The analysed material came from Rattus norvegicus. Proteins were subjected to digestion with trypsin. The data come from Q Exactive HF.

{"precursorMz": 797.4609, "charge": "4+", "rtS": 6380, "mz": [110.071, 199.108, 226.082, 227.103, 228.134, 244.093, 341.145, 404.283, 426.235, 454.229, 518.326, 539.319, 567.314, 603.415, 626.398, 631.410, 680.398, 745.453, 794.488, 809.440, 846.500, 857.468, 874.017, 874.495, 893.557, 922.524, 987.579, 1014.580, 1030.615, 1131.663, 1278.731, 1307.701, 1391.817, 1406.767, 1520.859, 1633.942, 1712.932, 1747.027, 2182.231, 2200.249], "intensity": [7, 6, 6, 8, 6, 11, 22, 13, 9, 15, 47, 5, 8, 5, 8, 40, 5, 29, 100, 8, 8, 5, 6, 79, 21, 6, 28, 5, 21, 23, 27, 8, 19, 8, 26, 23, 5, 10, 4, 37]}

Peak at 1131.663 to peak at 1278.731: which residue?
Peak-to-peak difference 147.068; matches phenylalanine (F), residue mass 147.068.

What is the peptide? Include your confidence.
[TMTpro]-VNINELPENILLELFTHVPAPQLLR (prob. 99%)

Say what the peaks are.
626.398: y5
794.488: y7
893.557: y8
1030.615: y9
1131.663: y10
1278.731: y11
1391.817: y12
1520.859: y13
1633.942: y14
1747.027: y15
874.017: y15 2+
2200.249: y19
404.283: b1
518.326: b2
631.410: b3
745.453: b4
874.495: b5
987.579: b6
2182.231: y19-H2O
857.468: b5-NH3
603.415: a3
846.500: a5
199.108: int. PE-CO
226.082: int. NE-H2O
227.103: int. PE
228.134: int. NI
244.093: int. NE
341.145: int. PEN
454.229: int. NELP
567.314: int. PENIL
680.398: int. PENILL
110.071: immonium H